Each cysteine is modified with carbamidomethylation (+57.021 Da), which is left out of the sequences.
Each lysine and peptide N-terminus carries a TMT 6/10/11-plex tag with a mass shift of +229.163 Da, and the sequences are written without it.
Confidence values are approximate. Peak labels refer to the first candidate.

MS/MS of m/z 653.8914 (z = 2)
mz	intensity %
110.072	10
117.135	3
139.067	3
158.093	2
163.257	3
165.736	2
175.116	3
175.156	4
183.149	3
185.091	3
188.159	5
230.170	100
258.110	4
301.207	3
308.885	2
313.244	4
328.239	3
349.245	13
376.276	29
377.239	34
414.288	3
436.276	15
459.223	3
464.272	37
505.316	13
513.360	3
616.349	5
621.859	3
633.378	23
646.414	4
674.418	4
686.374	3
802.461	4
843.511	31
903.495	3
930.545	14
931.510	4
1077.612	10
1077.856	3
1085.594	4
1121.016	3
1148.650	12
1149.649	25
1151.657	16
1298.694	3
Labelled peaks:
230.17  whole tag
464.27  b2
377.24  b1
843.51  y5
376.28  y1
633.38  y3
436.28  a2
930.55  y6
349.25  a1
505.32  y2
616.35  y3-NH3
931.51  b6
802.46  b5
258.11  int. QE
185.09  int. SP
Suggested sequence: FSPIQEK
Chance of being right: 0.98
PTMs: only the fixed ones | Calculated mass: 1305.7698 Da | Error: -1.2 ppm | Explained intensity: 68% | Backbone bonds with an ion: 5 of 6 | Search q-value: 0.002 | Species: Homo sapiens | Observed mass: 1305.768 Da

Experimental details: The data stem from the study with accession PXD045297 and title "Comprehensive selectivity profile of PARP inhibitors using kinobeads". The specimen is from Homo sapiens. Enzyme: trypsin.